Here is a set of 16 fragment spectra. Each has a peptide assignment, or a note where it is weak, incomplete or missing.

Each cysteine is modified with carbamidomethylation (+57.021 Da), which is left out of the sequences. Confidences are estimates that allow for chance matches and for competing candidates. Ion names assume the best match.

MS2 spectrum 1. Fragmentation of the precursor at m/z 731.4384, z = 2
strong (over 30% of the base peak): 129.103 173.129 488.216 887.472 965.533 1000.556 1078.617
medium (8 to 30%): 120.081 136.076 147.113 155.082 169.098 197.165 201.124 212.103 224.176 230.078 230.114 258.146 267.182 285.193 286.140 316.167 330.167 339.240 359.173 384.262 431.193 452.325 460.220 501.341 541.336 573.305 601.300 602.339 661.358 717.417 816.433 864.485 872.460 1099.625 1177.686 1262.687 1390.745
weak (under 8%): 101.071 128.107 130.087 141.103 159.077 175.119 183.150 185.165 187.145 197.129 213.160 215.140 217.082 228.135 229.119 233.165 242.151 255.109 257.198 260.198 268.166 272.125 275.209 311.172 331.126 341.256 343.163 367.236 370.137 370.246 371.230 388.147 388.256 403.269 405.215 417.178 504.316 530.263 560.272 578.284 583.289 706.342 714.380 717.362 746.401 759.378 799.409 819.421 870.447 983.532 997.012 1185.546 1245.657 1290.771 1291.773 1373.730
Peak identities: none
Call: no peptide assigned

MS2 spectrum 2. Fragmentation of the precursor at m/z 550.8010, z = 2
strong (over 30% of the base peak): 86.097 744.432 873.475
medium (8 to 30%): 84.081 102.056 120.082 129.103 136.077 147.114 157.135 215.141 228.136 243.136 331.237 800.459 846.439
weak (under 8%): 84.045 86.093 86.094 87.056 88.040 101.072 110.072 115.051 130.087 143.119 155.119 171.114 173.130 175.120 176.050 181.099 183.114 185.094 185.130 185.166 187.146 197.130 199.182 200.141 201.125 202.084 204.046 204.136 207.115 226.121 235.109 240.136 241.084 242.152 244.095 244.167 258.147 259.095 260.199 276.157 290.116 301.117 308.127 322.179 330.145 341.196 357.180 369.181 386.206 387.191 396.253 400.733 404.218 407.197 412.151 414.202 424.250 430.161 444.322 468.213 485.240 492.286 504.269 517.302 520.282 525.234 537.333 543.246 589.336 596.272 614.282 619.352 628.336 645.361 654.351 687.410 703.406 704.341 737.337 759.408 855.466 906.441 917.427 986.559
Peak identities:
147.114: y1 +K
260.199: y2 +L
331.237: y3 +A
444.322: y4 +I
687.410: y6 +NE
744.432: y7 +G
873.475: y8 +E
986.559: y9 +I
129.103: y1-H2O
130.087: y1-NH3
855.466: y8-H2O
301.117: int. EGN
357.180: int. NEI
414.202: int. IEGN
430.161: int. EGNE
84.045: Imm-E-H2O
84.081: Imm-K-NH3
86.097: Imm-L/I
87.056: Imm-N
102.056: Imm-E
Call: [+42.0106]-AIEGNEIALK with an M+1 precursor
Confidence: fairly high

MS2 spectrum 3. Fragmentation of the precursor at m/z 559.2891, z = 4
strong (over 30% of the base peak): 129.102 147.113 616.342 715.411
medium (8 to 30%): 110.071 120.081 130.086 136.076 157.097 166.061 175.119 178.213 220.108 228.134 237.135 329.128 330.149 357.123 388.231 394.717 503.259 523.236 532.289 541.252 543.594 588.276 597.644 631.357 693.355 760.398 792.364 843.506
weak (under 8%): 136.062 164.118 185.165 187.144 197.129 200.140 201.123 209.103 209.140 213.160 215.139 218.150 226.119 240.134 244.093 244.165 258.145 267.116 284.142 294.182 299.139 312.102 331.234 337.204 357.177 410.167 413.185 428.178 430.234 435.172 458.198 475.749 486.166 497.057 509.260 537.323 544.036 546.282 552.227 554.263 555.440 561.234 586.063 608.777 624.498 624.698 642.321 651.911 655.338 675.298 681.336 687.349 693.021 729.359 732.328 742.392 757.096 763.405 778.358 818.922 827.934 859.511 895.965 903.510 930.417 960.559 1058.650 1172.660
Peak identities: none
Call: no peptide assigned

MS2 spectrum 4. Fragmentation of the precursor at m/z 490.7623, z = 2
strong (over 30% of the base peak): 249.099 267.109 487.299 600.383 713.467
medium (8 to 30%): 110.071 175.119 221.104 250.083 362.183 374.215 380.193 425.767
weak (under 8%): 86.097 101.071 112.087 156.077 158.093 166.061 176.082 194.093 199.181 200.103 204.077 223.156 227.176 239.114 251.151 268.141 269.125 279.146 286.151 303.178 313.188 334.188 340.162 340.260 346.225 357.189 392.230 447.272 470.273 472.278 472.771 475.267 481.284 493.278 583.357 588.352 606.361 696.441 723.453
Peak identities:
267.109: y2 +TM[+15.9949]
374.215: b3 +M[+15.9949]LL
487.299: b4 +I
600.383: b5 +I
249.099: y2-H2O
346.225: a3
199.181: int. LL-CO
227.176: int. LL
340.260: int. LLI
86.097: Imm-L/I
Call: M[+15.9949]LLIINTM[+15.9949]
Confidence: high

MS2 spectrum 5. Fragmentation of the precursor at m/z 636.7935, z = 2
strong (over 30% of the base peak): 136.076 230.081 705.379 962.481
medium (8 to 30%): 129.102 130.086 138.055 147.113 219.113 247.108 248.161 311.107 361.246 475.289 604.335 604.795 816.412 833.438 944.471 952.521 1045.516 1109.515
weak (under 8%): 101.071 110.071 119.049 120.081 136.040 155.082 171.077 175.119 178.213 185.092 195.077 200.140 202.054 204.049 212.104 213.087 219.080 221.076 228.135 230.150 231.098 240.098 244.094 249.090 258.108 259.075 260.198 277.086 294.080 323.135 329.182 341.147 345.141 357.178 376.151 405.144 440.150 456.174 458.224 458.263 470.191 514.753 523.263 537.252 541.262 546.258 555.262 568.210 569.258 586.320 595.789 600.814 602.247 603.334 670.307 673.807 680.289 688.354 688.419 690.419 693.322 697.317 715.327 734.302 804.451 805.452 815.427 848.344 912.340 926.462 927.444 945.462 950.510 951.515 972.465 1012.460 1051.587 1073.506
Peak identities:
147.113: y1 +K
248.161: y2 +T
361.246: y3 +L
475.289: y4 +N
604.335: y5 +E
705.379: y6 +T
833.438: y7 +Q
962.481: y8 +E
1109.515: y9 +M[+15.9949]
555.262: y9²⁺
311.107: b2 +YM[+15.9949]
440.150: b3 +E
568.210: b4 +Q
912.340: b7 +TEN
129.102: y1-H2O
130.086: y1-NH3
230.150: y2-H2O
458.263: y4-NH3
586.320: y5-H2O
688.354: y6-NH3
815.427: y7-H2O
816.412: y7-NH3
944.471: y8-H2O
945.462: y8-NH3
1045.516: y9-CH4SO
523.263: y9-CH4SO²⁺
546.258: y9-H2O²⁺
247.108: b2-CH4SO
376.151: b3-CH4SO
734.302: b6-CH4SO
848.344: b7-CH4SO
604.795: prec-CH4SO²⁺
200.140: int. NL-CO
213.087: int. TE-H2O
228.135: int. NL
231.098: int. TE
240.098: int. EQ-H2O
244.094: int. EN
249.090: int. M[+15.9949]E-CO
258.108: int. EQ
259.075: int. M[+15.9949]E-H2O
277.086: int. M[+15.9949]E
329.182: int. NLT
345.141: int. TEN
357.178: int. ENL
405.144: int. M[+15.9949]EQ
458.224: int. TENL
101.071: Imm-Q
136.076: Imm-Y
Call: YM[+15.9949]EQTENLTK
Confidence: high

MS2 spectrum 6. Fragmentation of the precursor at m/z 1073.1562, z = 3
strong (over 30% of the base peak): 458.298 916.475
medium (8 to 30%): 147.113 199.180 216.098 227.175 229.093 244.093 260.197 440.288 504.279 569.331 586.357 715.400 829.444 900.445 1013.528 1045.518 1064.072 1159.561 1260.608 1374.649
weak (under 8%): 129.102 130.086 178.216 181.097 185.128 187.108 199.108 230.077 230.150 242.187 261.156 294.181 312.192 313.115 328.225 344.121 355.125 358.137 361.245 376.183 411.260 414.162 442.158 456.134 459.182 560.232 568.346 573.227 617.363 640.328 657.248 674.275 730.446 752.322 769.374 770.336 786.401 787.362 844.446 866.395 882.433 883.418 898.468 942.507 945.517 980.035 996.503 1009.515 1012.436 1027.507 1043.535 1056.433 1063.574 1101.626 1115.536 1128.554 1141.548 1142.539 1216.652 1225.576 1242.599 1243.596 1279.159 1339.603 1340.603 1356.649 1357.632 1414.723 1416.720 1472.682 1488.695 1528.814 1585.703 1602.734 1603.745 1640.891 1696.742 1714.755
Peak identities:
147.113: y1 +K
260.197: y2 +L
361.245: y3 +T
458.298: y4 +P
586.357: y5 +Q
715.400: y6 +E
829.444: y7 +N
916.475: y8 +S
1045.518: y9 +E
1159.561: y10 +N
1260.608: y11 +T
1374.649: y12 +N
1488.695: y13 +N
1602.734: y14 +N
866.395: y15²⁺ +E
227.175: b2 +II
328.225: b3 +T
786.401: b7
900.445: b8 +N
1013.528: b9 +I
1128.554: b10 +D
1242.599: b11 +N
1356.649: b12 +N
129.102: y1-H2O
130.086: y1-NH3
242.187: y2-H2O
440.288: y4-H2O
568.346: y5-H2O
569.331: y5-NH3
898.468: y8-H2O
1027.507: y9-H2O
1141.548: y10-H2O
1142.539: y10-NH3
1357.632: y12-NH3
1585.703: y14-NH3
1714.755: y15-NH3
411.260: b4-H2O
640.328: b6-NH3
769.374: b7-NH3
882.433: b8-H2O
883.418: b8-NH3
996.503: b9-NH3
1225.576: b11-NH3
1339.603: b12-NH3
199.180: a2
181.097: int. PT-H2O
199.108: int. PT
216.098: int. TN
229.093: int. NN
230.077: int. DN
244.093: int. NE
294.181: int. PTL-H2O
312.192: int. PTL
344.121: int. DNN
358.137: int. NNE
459.182: int. TNNE
1243.596: b11 M+1
1340.603: b12-NH3 M+1
1603.745: y14 M+1
Call: IITTNNENIDNNEENNNTNESNEQPTLK with an M+1 precursor
Confidence: fairly high

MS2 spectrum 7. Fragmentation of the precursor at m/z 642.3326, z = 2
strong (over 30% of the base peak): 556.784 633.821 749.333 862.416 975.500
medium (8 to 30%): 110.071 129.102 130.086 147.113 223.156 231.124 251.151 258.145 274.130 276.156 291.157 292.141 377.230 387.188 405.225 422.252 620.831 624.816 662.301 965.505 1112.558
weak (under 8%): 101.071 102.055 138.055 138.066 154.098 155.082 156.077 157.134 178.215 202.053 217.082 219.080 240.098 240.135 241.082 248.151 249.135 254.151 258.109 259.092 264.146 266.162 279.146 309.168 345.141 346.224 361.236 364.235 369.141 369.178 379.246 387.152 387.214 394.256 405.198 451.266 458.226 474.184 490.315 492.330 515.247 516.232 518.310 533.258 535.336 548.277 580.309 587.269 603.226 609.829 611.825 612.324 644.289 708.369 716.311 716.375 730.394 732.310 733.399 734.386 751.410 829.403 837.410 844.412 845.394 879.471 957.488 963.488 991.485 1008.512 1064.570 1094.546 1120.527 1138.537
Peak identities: none
Call: no reliable match

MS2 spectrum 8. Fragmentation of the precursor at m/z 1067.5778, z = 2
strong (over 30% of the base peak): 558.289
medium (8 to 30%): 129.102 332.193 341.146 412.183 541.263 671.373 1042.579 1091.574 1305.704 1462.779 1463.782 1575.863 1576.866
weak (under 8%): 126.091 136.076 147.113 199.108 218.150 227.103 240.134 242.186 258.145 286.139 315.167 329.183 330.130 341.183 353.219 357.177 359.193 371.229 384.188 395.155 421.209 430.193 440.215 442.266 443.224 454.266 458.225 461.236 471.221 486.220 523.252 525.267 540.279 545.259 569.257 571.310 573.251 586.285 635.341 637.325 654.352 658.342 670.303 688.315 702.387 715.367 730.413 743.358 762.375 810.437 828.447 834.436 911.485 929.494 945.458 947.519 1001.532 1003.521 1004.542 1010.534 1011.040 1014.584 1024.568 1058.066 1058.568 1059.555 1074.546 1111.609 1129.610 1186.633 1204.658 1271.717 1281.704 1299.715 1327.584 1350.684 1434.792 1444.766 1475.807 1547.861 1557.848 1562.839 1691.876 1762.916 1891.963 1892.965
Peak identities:
147.113: y1 +K
218.150: y2 +A
332.193: y3 +N
461.236: y4 +E
558.289: y5 +P
671.373: y6 +I
834.436: y7 +Y
947.519: y8 +L
1004.542: y9 +G
1091.574: y10 +S
1204.658: y11 +I
1305.704: y12 +T
1475.807: y13 +K[+42.0106]
1562.839: y14 +S
1691.876: y15 +E
1762.916: y16 +A
1891.963: y17 +E
1010.534: y18²⁺ +K
242.186: b2 +IK
371.229: b3 +E
442.266: b4 +A
571.310: b5 +E
658.342: b6 +S
828.447: b7 +K[+42.0106]
929.494: b8 +T
1042.579: b9 +I
1129.610: b10 +S
1186.633: b11 +G
1299.715: b12 +L
1462.779: b13 +Y
1575.863: b14 +I
129.102: y1-H2O
315.167: y3-NH3
443.224: y4-H2O
540.279: y5-H2O
541.263: y5-NH3
654.352: y6-NH3
1074.546: y10-NH3
1001.532: y18-H2O²⁺
353.219: b3-H2O
810.437: b7-H2O
911.485: b8-H2O
1024.568: b9-H2O
1111.609: b10-H2O
1281.704: b12-H2O
1444.766: b13-H2O
1557.848: b14-H2O
1014.584: a9
1271.717: a12
1434.792: a13
1547.861: a14
1058.066: prec-H2O²⁺
1058.568: prec-NH3²⁺
199.108: int. PE-CO
227.103: int. PE
240.134: int. KE-H2O
258.145: int. KE
329.183: int. KEA
330.130: int. EAE
341.146: int. PEN
341.183: int. SK[+42.0106]T-H2O
359.193: int. SK[+42.0106]T
412.183: int. PENA
421.209: int. SGLY
458.225: int. KEAE
126.091: Imm-K(ac)-NH3
136.076: Imm-Y
1011.040: y18²⁺ M+1
1463.782: b13 M+1
1576.866: b14 M+1
1892.965: y17 M+1
Call: IKEAESK[+42.0106]TISGLYIPENAK with an M+1 precursor
Confidence: high

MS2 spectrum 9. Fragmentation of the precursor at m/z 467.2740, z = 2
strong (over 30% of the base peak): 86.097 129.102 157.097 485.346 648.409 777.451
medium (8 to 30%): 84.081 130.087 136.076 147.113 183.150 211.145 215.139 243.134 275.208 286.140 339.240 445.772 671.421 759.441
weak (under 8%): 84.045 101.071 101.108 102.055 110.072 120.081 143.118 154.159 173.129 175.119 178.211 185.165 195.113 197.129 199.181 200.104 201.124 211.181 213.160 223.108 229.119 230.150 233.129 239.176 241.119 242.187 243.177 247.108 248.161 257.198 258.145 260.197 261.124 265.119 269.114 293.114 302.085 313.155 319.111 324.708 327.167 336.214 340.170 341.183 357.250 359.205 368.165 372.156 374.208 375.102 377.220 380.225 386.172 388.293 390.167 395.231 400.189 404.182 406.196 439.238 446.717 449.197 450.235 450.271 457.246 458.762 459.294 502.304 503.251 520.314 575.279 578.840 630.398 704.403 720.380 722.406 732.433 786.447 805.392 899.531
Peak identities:
147.113: y1 +K
275.208: y2 +K
388.293: y3 +I
485.346: y4 +P
243.177: y4²⁺
648.409: y5 +Y
324.708: y5²⁺
777.451: y6 +E
786.447: b6
129.102: y1-H2O
130.087: y1-NH3
257.198: y2-H2O
759.441: y6-H2O
380.225: y6-H2O²⁺
183.150: int. PI-CO
211.145: int. PI
233.129: int. YP-CO
242.187: int. IK
261.124: int. YP
265.119: int. EY-CO
293.114: int. EY
339.240: int. PIK
372.156: int. EYP-H2O
374.208: int. YPI
390.167: int. EYP
502.304: int. YPIK
503.251: int. EYPI
84.045: Imm-E-H2O
84.081: Imm-K-NH3
86.097: Imm-L/I
101.108: Imm-K
102.055: Imm-E
136.076: Imm-Y
Call: [+42.0106]-LEYPIKK with an M+1 precursor
Confidence: fairly high

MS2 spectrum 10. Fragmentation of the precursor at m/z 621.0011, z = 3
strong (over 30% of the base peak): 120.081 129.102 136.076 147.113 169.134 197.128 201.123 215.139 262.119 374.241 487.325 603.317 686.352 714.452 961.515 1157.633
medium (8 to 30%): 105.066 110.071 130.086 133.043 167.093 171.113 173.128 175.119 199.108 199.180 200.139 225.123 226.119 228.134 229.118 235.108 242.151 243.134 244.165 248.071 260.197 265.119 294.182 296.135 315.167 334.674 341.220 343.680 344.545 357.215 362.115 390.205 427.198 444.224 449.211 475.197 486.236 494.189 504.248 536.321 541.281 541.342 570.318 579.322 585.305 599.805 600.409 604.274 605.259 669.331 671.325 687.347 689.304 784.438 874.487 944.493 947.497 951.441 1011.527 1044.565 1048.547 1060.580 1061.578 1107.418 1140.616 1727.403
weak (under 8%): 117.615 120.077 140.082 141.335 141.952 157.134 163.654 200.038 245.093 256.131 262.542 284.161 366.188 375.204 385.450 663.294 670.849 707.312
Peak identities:
147.113: y1 +K
260.197: y2 +I
374.241: y3 +N
487.325: y4 +L
244.165: y4²⁺
600.409: y5 +L
714.452: y6 +N
874.487: y7 +C
961.515: y8 +S
1060.580: y9 +V
1157.633: y10 +P
579.322: y10²⁺
243.134: b2 +EL
390.205: b3 +F
504.248: b4 +N
603.317: b5 +V
129.102: y1-H2O
130.086: y1-NH3
357.215: y3-NH3
944.493: y8-NH3
1140.616: y10-NH3
570.318: y10-H2O²⁺
225.123: b2-H2O
486.236: b4-H2O
585.305: b5-H2O
686.352: b6-H2O
215.139: a2
169.134: int. PV-CO
171.113: int. TP-CO
173.128: int. VT-CO
197.128: int. PV
199.108: int. TP
200.139: int. NL-CO
201.123: int. VT
228.134: int. NL
248.071: int. SC
262.119: int. FN
284.161: int. PVS
315.167: int. NVT
341.220: int. NLL
362.115: int. SCN
375.204: int. LFN
475.197: int. SCNL
671.325: int. PVSCNL
120.081: Imm-F
133.043: Imm-C(cam)
687.347: b6-H2O M+1
1061.578: y9 M+1
Call: ELFNVTPVSCNLLNIK
Confidence: high

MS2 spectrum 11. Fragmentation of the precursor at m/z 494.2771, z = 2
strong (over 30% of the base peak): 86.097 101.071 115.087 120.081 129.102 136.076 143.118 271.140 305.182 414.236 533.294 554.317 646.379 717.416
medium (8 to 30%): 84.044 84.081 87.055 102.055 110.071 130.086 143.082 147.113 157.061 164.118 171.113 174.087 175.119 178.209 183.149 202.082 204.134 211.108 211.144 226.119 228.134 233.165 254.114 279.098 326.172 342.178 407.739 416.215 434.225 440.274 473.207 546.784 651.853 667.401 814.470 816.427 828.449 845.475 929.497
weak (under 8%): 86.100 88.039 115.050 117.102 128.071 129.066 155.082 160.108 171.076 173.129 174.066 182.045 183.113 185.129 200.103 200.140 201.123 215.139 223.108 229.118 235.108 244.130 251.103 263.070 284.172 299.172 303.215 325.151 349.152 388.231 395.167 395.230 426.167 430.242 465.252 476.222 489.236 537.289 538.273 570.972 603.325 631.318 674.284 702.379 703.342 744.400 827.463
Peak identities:
147.113: y1 +K
204.134: y2 +G
305.182: y3 +T
434.225: y4 +E
533.294: y5 +V
646.379: y6 +I
717.416: y7 +A
845.475: y8 +Q
129.102: y1-H2O
130.086: y1-NH3
416.215: y4-H2O
827.463: y8-H2O
828.449: y8-NH3
414.236: y8-H2O²⁺
84.044: Imm-E-H2O
84.081: Imm-K-NH3
86.097: Imm-L/I
101.071: Imm-Q
102.055: Imm-E
Call: [+42.0106]-VQAIVETGK with an M+1 precursor
Confidence: medium
Close rivals: [+42.0106]-VQ[+0.9840]AIVETGK - very low
A deamidated peptide is hard to tell from a heavier isotope of the unmodified one.

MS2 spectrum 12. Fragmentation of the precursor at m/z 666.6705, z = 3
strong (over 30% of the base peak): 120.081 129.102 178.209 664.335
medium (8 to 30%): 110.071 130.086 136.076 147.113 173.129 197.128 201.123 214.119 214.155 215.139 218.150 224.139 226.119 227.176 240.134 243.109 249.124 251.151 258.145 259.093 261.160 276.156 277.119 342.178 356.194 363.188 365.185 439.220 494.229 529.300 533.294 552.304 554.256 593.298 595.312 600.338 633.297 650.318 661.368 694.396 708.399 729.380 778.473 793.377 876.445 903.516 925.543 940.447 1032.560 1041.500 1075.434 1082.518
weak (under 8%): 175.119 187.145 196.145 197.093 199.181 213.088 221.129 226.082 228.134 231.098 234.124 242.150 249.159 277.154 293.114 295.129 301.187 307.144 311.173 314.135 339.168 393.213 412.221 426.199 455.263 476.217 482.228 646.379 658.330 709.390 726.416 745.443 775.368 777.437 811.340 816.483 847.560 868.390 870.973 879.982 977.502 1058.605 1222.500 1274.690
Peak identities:
147.113: y1 +K
218.150: y2 +A
365.185: y3 +M[+15.9949]
494.229: y4 +E
593.298: y5 +V
664.335: y6 +A
793.377: y7 +E
940.447: y8 +F
1041.500: y9 +T
214.119: b2 +VN
342.178: b3 +Q
455.263: b4 +I
726.416: b7 +GTL
129.102: y1-H2O
130.086: y1-NH3
201.123: y2-NH3
301.187: y3-CH4SO
476.217: y4-H2O
529.300: y5-CH4SO
600.338: y6-CH4SO
729.380: y7-CH4SO
775.368: y7-H2O
876.445: y8-CH4SO
977.502: y9-CH4SO
197.093: b2-NH3
708.399: b7-H2O
709.390: b7-NH3
356.194: int. NQI
120.081: Imm-F
Call: VNQIGTLTETFEAVEM[+15.9949]AK with an M+1 precursor
Confidence: high

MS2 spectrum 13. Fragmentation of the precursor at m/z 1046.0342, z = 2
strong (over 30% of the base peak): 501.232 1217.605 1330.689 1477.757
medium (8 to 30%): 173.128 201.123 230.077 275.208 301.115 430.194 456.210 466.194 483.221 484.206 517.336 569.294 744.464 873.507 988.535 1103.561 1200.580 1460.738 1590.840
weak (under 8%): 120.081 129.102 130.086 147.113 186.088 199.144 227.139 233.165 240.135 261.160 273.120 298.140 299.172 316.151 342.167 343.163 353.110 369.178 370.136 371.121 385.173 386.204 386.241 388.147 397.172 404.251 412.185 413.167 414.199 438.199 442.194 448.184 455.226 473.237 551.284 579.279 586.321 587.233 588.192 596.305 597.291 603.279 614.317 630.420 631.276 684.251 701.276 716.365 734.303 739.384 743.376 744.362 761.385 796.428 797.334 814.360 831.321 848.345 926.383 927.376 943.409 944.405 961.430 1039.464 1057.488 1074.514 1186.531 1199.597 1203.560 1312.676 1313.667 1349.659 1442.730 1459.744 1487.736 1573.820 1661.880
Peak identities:
147.113: y1 +K
275.208: y2 +K
404.251: y3 +E
517.336: y4 +L
630.420: y5 +L
744.464: y6 +N
873.507: y7 +E
1217.605: y10 +NDD
1330.689: y11 +L
1477.757: y12 +F
739.384: y12²⁺
1590.840: y13 +I
1661.880: y14 +A
201.123: b2 +SL
316.151: b3 +N[+0.9840]
430.194: b4 +N
501.232: b5 +A
614.317: b6 +I
761.385: b7 +F
129.102: y1-H2O
130.086: y1-NH3
386.241: y3-H2O
1199.597: y10-H2O
1312.676: y11-H2O
1313.667: y11-NH3
1459.744: y12-H2O
1460.738: y12-NH3
1573.820: y13-NH3
298.140: b3-H2O
412.185: b4-H2O
413.167: b4-NH3
483.221: b5-H2O
484.206: b5-NH3
596.305: b6-H2O
597.291: b6-NH3
743.376: b7-H2O
744.362: b7-NH3
173.128: a2
473.237: a5
586.321: a6
186.088: int. NA
230.077: int. N[+0.9840]N
233.165: int. IF-CO
261.160: int. IF
299.172: int. NAI
301.115: int. N[+0.9840]NA
343.163: int. LN[+0.9840]N
414.199: int. LN[+0.9840]NA
120.081: Imm-F
Call: SLN[+0.9840]NAIFLNDDENLLEKK
Confidence: high

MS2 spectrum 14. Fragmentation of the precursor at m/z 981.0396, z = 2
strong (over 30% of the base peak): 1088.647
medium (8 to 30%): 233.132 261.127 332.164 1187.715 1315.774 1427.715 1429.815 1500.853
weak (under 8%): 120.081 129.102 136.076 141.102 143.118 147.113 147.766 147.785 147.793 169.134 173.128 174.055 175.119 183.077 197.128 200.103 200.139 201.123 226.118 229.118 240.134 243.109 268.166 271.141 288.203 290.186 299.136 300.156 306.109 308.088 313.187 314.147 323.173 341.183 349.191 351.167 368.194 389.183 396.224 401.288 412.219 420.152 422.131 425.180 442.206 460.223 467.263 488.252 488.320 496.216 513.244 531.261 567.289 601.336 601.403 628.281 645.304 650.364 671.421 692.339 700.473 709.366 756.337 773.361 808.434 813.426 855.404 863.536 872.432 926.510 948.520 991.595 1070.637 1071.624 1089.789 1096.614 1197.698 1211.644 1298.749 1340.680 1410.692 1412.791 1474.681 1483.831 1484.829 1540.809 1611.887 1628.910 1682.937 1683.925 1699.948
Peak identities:
175.119: y1 +R
288.203: y2 +L
401.288: y3 +L
488.320: y4 +S
601.403: y5 +L
700.473: y6 +V
863.536: y7 +Y
991.595: y8 +Q
1088.647: y9 +P
1187.715: y10 +V
1315.774: y11 +Q
1429.815: y12 +N
1500.853: y13 +A
1628.910: y14 +Q
1699.948: y15 +A
261.127: b2 +M[+15.9949]I
332.164: b3 +A
460.223: b4 +Q
531.261: b5 +A
645.304: b6 +N
773.361: b7 +Q
872.432: b8 +V
1070.637: y9-H2O
1071.624: y9-NH3
1298.749: y11-NH3
1412.791: y12-NH3
1483.831: y13-NH3
1611.887: y14-NH3
1682.937: y15-NH3
197.128: b2-CH4SO
268.166: b3-CH4SO
396.224: b4-CH4SO
467.263: b5-CH4SO
513.244: b5-H2O
628.281: b6-NH3
709.366: b7-CH4SO
756.337: b7-NH3
808.434: b8-CH4SO
855.404: b8-NH3
233.132: a2
173.128: int. LS-CO
200.103: int. AQ
201.123: int. LS
226.118: int. PQ
243.109: int. NQ
271.141: int. AQA
313.187: int. IAQ
314.147: int. QAN
389.183: int. PQY
442.206: int. QANQ
488.252: int. VPQY
601.336: int. PQYVL
136.076: Imm-Y
1484.829: y13-NH3 M+1
1683.925: y15-NH3 M+1
Call: M[+15.9949]IAQANQVPQYVLSLLR with an M+1 precursor
Confidence: high

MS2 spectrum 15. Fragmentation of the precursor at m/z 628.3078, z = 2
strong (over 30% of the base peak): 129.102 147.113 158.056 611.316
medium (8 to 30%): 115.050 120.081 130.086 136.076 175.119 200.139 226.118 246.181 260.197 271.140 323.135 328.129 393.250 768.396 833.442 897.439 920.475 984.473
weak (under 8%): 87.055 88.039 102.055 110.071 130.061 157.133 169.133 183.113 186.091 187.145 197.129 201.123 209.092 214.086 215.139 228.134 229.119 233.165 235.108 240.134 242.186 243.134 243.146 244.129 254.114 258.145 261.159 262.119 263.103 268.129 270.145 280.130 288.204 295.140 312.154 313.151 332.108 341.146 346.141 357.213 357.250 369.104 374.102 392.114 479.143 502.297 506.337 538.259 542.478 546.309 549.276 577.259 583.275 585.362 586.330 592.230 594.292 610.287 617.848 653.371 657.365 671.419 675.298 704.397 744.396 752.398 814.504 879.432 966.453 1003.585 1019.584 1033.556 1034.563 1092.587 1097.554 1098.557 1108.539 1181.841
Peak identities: none
Call: unidentified

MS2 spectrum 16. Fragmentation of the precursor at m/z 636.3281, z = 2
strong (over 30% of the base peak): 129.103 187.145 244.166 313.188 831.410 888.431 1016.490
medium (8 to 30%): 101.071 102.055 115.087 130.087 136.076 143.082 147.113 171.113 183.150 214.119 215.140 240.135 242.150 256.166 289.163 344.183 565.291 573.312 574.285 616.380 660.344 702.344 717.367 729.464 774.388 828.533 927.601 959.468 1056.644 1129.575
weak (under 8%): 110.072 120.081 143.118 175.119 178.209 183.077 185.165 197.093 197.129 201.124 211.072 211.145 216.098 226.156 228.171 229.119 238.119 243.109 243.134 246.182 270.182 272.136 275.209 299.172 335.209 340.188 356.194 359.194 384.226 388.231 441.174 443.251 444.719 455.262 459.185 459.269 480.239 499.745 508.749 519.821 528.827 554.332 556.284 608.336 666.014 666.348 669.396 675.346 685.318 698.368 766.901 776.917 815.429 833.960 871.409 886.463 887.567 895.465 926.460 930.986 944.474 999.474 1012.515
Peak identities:
175.119: y1 +R
289.163: y2 +N
388.231: y3 +V
459.269: y4 +A
573.312: y5 +N
660.344: y6 +S
717.367: y7 +G
774.388: y8 +G
831.410: y9 +G
888.431: y10 +G
444.719: y10²⁺
959.468: y11 +A
480.239: y11²⁺
1016.490: y12 +G
508.749: y12²⁺
1129.575: y13 +I
565.291: y13²⁺
272.136: y2-NH3
556.284: y5-NH3
871.409: y10-NH3
499.745: y12-H2O²⁺
242.150: int. IGA
243.109: int. GAGG
299.172: int. IGAG
Call: [+42.0106]-VIGAGGGGSNAVNR with an M+1 precursor
Confidence: high

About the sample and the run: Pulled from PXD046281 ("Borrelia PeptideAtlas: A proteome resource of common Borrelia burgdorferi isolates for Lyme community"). Organism: Borreliella burgdorferi. Cultured spirochetes; membrane proteins enriched by surface biotinylation, total proteome fractionated by high pH reversed-phase chromatography; tryptic digests analysed by LC-MS/MS (Q Exactive and other instruments).